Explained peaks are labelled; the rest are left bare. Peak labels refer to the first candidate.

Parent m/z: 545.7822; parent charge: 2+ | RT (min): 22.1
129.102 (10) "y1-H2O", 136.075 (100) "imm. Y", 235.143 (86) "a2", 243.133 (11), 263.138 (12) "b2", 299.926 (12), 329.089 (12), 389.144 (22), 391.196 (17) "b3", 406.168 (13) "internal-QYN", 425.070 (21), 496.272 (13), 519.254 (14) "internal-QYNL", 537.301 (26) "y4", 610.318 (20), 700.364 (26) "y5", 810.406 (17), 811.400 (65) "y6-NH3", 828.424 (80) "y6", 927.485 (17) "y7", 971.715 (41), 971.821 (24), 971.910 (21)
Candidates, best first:
  YVQYNLYK 0.99
Modifications: none
Calculated mass: 1089.5495 Da
Mass error: +0.3 ppm
Bond coverage: 4 of 7
Stretches of unproven order: N5-K8

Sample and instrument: Origin (species): Spironucleus salmonicida. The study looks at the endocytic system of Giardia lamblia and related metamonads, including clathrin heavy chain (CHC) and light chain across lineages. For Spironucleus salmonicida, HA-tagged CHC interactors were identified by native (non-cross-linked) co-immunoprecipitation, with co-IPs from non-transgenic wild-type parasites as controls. Sample details: extract: native anti-HA co-immunoprecipitation eluate. The proteins underwent trypsin digestion. The peptides were measured on Orbitrap Fusion Lumos.